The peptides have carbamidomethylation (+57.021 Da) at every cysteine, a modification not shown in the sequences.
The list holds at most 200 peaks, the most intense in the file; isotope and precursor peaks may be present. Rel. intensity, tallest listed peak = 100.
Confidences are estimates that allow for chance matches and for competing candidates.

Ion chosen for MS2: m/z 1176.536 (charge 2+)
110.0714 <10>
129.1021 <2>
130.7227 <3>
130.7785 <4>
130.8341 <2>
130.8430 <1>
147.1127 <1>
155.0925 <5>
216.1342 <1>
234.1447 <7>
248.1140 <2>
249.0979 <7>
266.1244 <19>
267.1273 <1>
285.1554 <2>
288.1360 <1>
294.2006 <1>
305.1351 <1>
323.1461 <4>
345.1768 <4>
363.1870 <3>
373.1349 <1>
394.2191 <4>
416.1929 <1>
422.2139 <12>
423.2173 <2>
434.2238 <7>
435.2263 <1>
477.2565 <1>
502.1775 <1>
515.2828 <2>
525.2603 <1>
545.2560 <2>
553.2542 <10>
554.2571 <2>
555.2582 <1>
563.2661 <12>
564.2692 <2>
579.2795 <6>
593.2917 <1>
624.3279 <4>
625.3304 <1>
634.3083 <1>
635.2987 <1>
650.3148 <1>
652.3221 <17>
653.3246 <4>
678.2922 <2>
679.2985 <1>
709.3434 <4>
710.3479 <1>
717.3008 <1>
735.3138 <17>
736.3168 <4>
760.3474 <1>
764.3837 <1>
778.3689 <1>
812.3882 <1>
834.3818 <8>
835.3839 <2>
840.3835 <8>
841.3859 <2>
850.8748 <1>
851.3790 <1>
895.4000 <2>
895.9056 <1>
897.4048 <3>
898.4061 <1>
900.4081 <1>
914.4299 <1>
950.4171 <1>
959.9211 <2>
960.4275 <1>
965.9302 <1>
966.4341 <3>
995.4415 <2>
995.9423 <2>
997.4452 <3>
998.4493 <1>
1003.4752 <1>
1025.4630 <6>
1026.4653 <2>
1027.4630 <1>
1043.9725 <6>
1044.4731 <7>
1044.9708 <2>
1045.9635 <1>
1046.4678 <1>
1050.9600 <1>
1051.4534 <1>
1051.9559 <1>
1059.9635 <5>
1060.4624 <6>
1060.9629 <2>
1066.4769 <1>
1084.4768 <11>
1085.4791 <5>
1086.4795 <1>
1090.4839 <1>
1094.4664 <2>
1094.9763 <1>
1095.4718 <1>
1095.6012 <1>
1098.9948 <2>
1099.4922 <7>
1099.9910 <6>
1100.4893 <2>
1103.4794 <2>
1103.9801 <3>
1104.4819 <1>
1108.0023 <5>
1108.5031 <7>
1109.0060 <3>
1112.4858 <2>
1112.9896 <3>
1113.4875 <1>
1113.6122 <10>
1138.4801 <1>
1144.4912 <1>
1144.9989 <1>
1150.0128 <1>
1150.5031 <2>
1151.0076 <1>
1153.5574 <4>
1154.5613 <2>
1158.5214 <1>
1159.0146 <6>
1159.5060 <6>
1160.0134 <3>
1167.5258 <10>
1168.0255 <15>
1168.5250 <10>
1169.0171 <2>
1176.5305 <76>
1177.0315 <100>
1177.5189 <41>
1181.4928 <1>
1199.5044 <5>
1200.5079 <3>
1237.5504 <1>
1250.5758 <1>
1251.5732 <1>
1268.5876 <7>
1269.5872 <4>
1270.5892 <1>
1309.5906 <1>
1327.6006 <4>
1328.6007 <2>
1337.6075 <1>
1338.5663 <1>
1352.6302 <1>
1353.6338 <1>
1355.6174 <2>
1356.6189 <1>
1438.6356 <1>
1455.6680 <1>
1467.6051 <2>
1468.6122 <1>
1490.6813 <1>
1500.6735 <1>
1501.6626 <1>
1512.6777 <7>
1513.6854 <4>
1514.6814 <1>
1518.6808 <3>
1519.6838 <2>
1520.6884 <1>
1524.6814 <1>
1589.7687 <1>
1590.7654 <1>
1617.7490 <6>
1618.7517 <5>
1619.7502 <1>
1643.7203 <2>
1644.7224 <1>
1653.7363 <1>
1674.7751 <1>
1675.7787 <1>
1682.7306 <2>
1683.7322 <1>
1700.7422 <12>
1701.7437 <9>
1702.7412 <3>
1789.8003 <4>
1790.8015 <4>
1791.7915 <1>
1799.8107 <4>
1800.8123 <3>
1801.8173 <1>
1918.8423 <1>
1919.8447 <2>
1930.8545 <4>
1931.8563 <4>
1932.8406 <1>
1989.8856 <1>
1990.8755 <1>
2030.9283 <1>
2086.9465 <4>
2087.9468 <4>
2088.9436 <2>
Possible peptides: {"HQGVMVGMGQKDSYVGDEAQ(+0.98)SK": 0.99}
Modified residues: deamidation on Q20
Theoretical neutral mass: 2351.0522 Da
Bond coverage: 21 of 21
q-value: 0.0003
Order not shown by the fragments: none
Ion assignments: immonium H (110.0714), y1-H2O (129.1021), y1 (147.1127), y2-H2O (216.1342), y2 (234.1447), b2-H2O (248.1140), b2-NH3 (249.0979), b2 (266.1244), b2 M+1 (267.1273), int. QGV (285.1554), int. GVM (288.1360), b3-H2O (305.1351), b3 (323.1461), y3-H2O (345.1768), y3 (363.1870), int. GDEA (373.1349), a4 (394.2191), int. QGVM (416.1929), b4 (422.2139), b4 M+1 (423.2173), y4 (434.2238), y4 M+1 (435.2263), a5 (525.2603), y5-H2O (545.2560), b5 (553.2542), b5 M+1 (554.2571), b5 M+2 (555.2582), y5 (563.2661), y5 M+1 (564.2692), a6 (624.3279), a6 M+1 (625.3304), b6-H2O (634.3083), b6-NH3 (635.2987), b6 (652.3221), b6 M+1 (653.3246), y6 (678.2922), y6 M+1 (679.2985), b7 (709.3434), b7 M+1 (710.3479), y7-H2O (717.3008), y7 (735.3138), y7 M+1 (736.3168), a8 (812.3882), y8 (834.3818), y8 M+1 (835.3839), b8 (840.3835), b8 M+1 (841.3859), y16 2+ (850.8748), y16 2+ M+1 (851.3790), b17 2+ (895.4000), b17 2+ M+1 (895.9056), b9 (897.4048), b9 M+1 (898.4061), y17 2+ (900.4081), b18 2+ (959.9211), b18 2+ M+1 (960.4275), y18 2+ (965.9302), b19 2+ (995.4415), b19 2+ M+1 (995.9423), y9 (997.4452), y9 M+1 (998.4493), b10 (1025.4630), b10 M+1 (1026.4653), b10 M+2 (1027.4630), y20 2+ (1043.9725), y20 2+ M+1 (1044.4731), y20 2+ M+2 (1044.9708), b20-H2O 2+ (1050.9600), b20-NH3 2+ (1051.4534), b20-NH3 2+ M+1 (1051.9559), b20 2+ (1059.9635), b20 2+ M+1 (1060.4624), b20 2+ M+2 (1060.9629), y10-H2O (1066.4769), y10 (1084.4768), y10 M+1 (1085.4791), y10 M+2 (1086.4795), b21-H2O 2+ (1094.4664), b21-H2O 2+ M+1 (1094.9763), b21-H2O 2+ M+2 (1095.4718), y21-H2O 2+ (1098.9948), y21-NH3 2+ (1099.4922), y21-NH3 2+ M+1 (1099.9910), y21-NH3 2+ M+2 (1100.4893), b21 2+ (1103.4794), b21 2+ M+1 (1103.9801), b21 2+ M+2 (1104.4819), y21 2+ (1108.0023), y21 2+ M+1 (1108.5031), y21 2+ M+2 (1109.0060), b11 (1153.5574), b11 M+1 (1154.5613), precursor-H2O 2+ (1167.5258), precursor-H2O 2+ M+1 (1168.0255), precursor-H2O 2+ M+2 (1168.5250), precursor-H2O 2+ M+3 (1169.0171), precursor 2+ (1176.5305), precursor 2+ M+1 (1177.0315), y11-H2O (1181.4928), y11 (1199.5044), y11 M+1 (1200.5079), b12-H2O (1250.5758), b12-H2O M+1 (1251.5732), b12 (1268.5876), b12 M+1 (1269.5872), b12 M+2 (1270.5892), y12-H2O (1309.5906), y12 (1327.6006), y12 M+1 (1328.6007), b13-H2O (1337.6075), b13 (1355.6174), b13 M+1 (1356.6189), y13-NH3 (1438.6356), y13 (1455.6680), a14 (1490.6813), b14-H2O (1500.6735), y14 (1512.6777), y14 M+1 (1513.6854), y14 M+2 (1514.6814), b14 (1518.6808), b14 M+1 (1519.6838), b14 M+2 (1520.6884), b15 (1617.7490), b15 M+1 (1618.7517), b15 M+2 (1619.7502), y15 (1643.7203), y15 M+1 (1644.7224), b16 (1674.7751), b16 M+1 (1675.7787), y16-H2O (1682.7306), y16-H2O M+1 (1683.7322), y16 (1700.7422), y16 M+1 (1701.7437), y16 M+2 (1702.7412), b17 (1789.8003), b17 M+1 (1790.8015), b17 M+2 (1791.7915), y17 (1799.8107), y17 M+1 (1800.8123), y17 M+2 (1801.8173), b18 (1918.8423), b18 M+1 (1919.8447), y18 (1930.8545), y18 M+1 (1931.8563), b19 (1989.8856), b19 M+1 (1990.8755), y20 (2086.9465), y20 M+1 (2087.9468), y20 M+2 (2088.9436)

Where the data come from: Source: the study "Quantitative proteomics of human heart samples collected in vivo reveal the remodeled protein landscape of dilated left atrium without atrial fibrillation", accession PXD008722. The biological material was derived from Homo sapiens. Experimental condition: material: right atrium biopsy; clinical group: mitral valve regurgitation; fraction: 11. Enzymatic digestion was performed using trypsin. Mass spectrometer Q Exactive, fragmentation HCD.